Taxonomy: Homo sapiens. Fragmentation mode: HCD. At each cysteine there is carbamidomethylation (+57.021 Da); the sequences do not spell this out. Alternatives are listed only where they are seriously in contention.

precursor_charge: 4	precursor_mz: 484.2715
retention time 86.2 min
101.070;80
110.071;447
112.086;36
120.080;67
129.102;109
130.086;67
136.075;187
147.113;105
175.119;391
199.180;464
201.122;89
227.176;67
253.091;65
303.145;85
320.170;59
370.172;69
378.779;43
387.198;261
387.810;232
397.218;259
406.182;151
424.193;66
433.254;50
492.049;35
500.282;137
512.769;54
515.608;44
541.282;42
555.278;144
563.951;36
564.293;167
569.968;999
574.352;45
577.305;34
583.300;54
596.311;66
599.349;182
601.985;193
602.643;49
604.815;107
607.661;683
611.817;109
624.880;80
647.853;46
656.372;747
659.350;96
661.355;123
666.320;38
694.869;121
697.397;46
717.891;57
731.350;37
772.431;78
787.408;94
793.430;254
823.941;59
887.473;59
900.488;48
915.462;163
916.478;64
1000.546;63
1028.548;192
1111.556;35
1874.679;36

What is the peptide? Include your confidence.
LLYRPLEQQHGVIPDR
Chance of being right: 99%

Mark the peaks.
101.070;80 immonium Q
110.071;447 immonium H
112.086;36 immonium R-17
120.080;67 none
129.102;109 none
130.086;67 none
136.075;187 immonium Y
147.113;105 none
175.119;391 y1
199.180;464 a2
201.122;89 none
227.176;67 b2
253.091;65 none
303.145;85 none
320.170;59 internal YR
370.172;69 y3-17
378.779;43 none
387.198;261 y3
387.810;232 none
397.218;259 y7^2+
406.182;151 none
424.193;66 none
433.254;50 internal LYR
492.049;35 none
500.282;137 y4
512.769;54 none
515.608;44 y13^3+
541.282;42 none
555.278;144 none
563.951;36 none
564.293;167 none
569.968;999 y14^3+
574.352;45 none
577.305;34 none
583.300;54 none
596.311;66 none
599.349;182 y5
601.985;193 none
602.643;49 none
604.815;107 none
607.661;683 y15^3+
611.817;109 none
624.880;80 none
647.853;46 none
656.372;747 y6
659.350;96 b11-18^2+
661.355;123 none
666.320;38 none
694.869;121 y12^2+
697.397;46 none
717.891;57 b12^2+
731.350;37 none
772.431;78 none
787.408;94 none
793.430;254 y7
823.941;59 none
887.473;59 none
900.488;48 none
915.462;163 none
916.478;64 none
1000.546;63 none
1028.548;192 none
1111.556;35 none
1874.679;36 none

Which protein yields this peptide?
5'-3' exoribonuclease 1 (XRN1, Q8IZH2), residues 1084 to 1099.

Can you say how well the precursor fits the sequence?
theoretical_mz=484.2706; error=+1.8 ppm.